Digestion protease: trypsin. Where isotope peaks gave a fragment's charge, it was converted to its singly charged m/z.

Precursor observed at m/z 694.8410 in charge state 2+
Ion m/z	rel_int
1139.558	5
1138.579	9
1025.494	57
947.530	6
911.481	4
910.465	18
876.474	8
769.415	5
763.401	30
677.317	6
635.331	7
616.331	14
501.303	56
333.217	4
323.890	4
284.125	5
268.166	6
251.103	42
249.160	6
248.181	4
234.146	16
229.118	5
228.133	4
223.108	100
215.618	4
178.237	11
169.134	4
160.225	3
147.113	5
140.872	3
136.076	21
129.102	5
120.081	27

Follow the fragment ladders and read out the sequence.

The precursor at m/z 694.8410 with charge 2+ has a neutral mass of 1387.667 Da.

y ladder, starting at 19.018 for water plus a proton, read from the C-terminus:
y1 147.113: +128.095 = K
y2 234.146: +87.033 = S
y3 333.217: +99.071 = V
y5 501.303: +168.086 = a gap consistent with A + P
y6 616.331: +115.028 = D
y7 763.401: +147.070 = F
y8 910.465: +147.064 = F
y9 1025.494: +115.029 = D
y10 1138.579: +113.085 = L/I
From: last y ion; to: whole peptide (MH+); difference: 250.10 = a gap consistent with S + Y

Reading, N- to C-terminus: [gap 250.10]LDFFD[gap 168.086]VSK (unresolved stretches are given as masses). Read L as L or I.

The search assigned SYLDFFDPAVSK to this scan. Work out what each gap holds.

SY weighs 250.095, for the gap of 250.10.
PA weighs 168.090, for the gap of 168.086.
The peptide's calculated mass is 1387.666 Da.

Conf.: 0.99
Peaks accounted for: 223.108 = a2 | 1025.494 = y9 | 501.303 = y5 | 251.103 = b2 | 763.401 = y7 | 120.081 = Imm-F | 136.076 = Imm-Y | 910.465 = y8 | 234.146 = y2 | 616.331 = y6 | 1138.579 = y10 | 268.166 = internal PAV | 129.102 = y1-H2O | 284.125 = internal DPA | 147.113 = y1 | 229.118 = internal LD | 333.217 = y3